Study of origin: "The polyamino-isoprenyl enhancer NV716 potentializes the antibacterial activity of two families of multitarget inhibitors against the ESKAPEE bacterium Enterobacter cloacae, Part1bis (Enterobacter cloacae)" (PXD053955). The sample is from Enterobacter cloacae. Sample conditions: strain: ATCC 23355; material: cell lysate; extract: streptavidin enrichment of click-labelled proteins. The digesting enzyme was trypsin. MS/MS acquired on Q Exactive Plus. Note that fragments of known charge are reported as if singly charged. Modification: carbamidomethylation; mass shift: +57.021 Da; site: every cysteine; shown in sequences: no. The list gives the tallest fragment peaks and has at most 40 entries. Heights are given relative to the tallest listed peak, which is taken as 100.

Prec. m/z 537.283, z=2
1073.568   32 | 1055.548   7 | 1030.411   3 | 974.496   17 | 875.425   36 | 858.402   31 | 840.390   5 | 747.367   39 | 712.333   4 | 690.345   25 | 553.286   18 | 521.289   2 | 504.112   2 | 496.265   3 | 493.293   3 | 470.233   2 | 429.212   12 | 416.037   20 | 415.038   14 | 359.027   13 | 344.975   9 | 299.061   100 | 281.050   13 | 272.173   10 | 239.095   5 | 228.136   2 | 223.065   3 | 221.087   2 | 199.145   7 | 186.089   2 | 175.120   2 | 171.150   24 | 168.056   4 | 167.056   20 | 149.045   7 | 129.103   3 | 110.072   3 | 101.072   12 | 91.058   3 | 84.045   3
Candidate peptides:
#1 VVQGHGSHPR | 99%
Formula: C45H72N18O13
Explained intensity: 54%
Bonds covered: 8 of 9
Precursor neutral mass: 1072.551 Da
Matched peaks: {"y7+": 747.367, "y8+": 875.425, "p+": 1073.568, "y8-NH3+": 858.402, "y6+": 690.345, "a2+": 171.150, "y5+": 553.286, "y9+": 974.496, "y8-H2O++": 429.212, "immonium Q": 101.072, "y2+": 272.173, "b2+": 199.145, "immonium H": 110.072, "immonium Q-NH3": 84.045, "y4+": 496.265, "a5+": 493.293, "y1+": 175.120, "int(QG)": 186.089, "b5+": 521.289, "int(VQ)": 228.136}